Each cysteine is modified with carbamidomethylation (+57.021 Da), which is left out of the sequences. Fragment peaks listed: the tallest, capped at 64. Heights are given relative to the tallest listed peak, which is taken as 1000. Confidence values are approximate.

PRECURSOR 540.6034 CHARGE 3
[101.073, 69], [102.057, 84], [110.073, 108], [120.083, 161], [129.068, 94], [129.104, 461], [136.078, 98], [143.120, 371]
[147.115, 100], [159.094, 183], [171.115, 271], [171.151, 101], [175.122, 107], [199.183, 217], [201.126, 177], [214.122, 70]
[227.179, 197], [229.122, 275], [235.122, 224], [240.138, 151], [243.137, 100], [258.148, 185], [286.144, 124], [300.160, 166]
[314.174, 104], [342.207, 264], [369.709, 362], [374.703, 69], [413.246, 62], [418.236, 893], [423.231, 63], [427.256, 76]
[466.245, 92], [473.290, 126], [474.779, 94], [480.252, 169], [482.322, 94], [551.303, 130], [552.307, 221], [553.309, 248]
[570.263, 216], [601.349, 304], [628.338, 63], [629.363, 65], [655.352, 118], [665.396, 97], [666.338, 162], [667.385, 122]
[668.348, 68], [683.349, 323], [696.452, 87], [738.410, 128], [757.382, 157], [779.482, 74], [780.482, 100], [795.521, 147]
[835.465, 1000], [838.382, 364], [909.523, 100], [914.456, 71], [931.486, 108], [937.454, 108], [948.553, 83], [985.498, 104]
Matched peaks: 129.104 y1-18, 838.382 y7, 683.349 b5, 570.263 b4, 258.148 y2-18, 159.094 Imm-W, 480.252 y4, 666.338 y5, 120.083 Imm-F, 655.352 a5, 937.454 y8, 147.115 y1, 136.078 Imm-Y, 102.057 Imm-E, 423.231 y3
Potential peptides:
  KYDYIVGDWGFEK, probability 99%
Mods: none; Cleavages seen: 7 of 12; From protein: DUF1027 domain-containing protein (BTBSAS_10106, A0A1D2LL36); Position in protein: 34-46; Organism: Brochothrix thermosphacta

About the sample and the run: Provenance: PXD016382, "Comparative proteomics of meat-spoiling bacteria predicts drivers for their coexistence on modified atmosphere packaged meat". Conditions of this sample: material: bacterial cells; medium: meat simulation medium; time: exponential growth phase. The digesting enzyme was trypsin. The instrument in this experiment was Q Exactive HF-X; ions were fragmented by HCD.